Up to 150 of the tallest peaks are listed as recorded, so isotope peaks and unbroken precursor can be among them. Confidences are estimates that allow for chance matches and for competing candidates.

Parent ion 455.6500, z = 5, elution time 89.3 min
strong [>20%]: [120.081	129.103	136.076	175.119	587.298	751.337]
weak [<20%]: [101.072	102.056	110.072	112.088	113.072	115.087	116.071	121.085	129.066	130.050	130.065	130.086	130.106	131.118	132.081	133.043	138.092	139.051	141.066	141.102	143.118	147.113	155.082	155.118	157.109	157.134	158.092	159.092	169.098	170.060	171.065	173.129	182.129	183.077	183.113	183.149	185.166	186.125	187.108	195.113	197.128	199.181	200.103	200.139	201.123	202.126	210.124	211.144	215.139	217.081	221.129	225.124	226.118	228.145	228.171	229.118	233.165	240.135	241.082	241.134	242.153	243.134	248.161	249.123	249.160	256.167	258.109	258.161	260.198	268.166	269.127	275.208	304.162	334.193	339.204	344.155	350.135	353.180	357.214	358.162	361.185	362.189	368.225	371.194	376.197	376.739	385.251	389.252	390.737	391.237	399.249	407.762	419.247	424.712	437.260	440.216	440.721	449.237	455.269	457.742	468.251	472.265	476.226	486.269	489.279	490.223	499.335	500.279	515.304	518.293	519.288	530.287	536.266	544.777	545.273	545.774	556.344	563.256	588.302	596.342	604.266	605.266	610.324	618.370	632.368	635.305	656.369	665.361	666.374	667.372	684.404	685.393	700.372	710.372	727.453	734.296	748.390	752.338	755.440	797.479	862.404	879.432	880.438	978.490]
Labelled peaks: 175.119 is y1 +R, 304.162 is y2 +E, 361.185 is y3 +G, 490.223 is y4 +E, 604.266 is y5 +N, 751.337 is y6 +F, 879.432 is y7 +K, 440.216 is y7 2+, 978.490 is y8 +V, 610.324 is y10 2+ +LQ, 129.103 is b2 2+ +KK, 556.344 is b5 +VEA, 684.404 is b6 +Q, 797.479 is b7 +L, 399.249 is b7 2+, 700.372 is b18 3+, 157.109 is y1-H2O, 158.092 is y1-NH3, 344.155 is y3-NH3, 734.296 is y6-NH3, 862.404 is y7-NH3, 544.777 is y9-H2O 2+, 545.273 is y9-NH3 2+, 667.372 is b6-NH3, 334.193 is b6-NH3 2+, 390.737 is b7-NH3 2+, 519.288 is b9-NH3 2+, 200.103 is int AQ, 201.123 is int VE-CO, 215.139 is int EL-CO, 225.124 is int EL-H2O, 228.171 is int KV, 229.118 is int VE, 243.134 is int EL, 258.109 is int QE, 339.204 is int KVE-H2O, 353.180 is int LQE-H2O, 357.214 is int KVE, 371.194 is int LQE, 489.279 is int VKFN, 101.072 is immonium Q, 102.056 is immonium E, 112.088 is immonium R-NH3, 120.081 is immonium F, 121.085 is immonium F M+1, 202.126 is int VE-CO M+1, 362.189 is y3 M+1, 391.237 is b7-NH3 2+ M+1, 440.721 is y7 2+ M+1, 545.774 is y9-NH3 2+ M+1, 605.266 is y5 M+1, 752.338 is y6 M+1, 880.438 is y7 M+1
First choice: KKVEAQLQELQVKFNEGER picked at isotope +1
How sure: 0.85
Other possibilities: another sequence or form, 0.15
Share of listed intensity explained: 52% | From protein: Myosin-9 (MYH9, P35579) | Species: Homo sapiens

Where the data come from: The sample comes from Homo sapiens. Conditions of this sample: material: peripheral blood mononuclear cells; treatment: untreated control; extract: cytoplasmic proteins; method: LC-MS/MS, Q Exactive. Digestion was done with trypsin. Method used for fragmentation: HCD.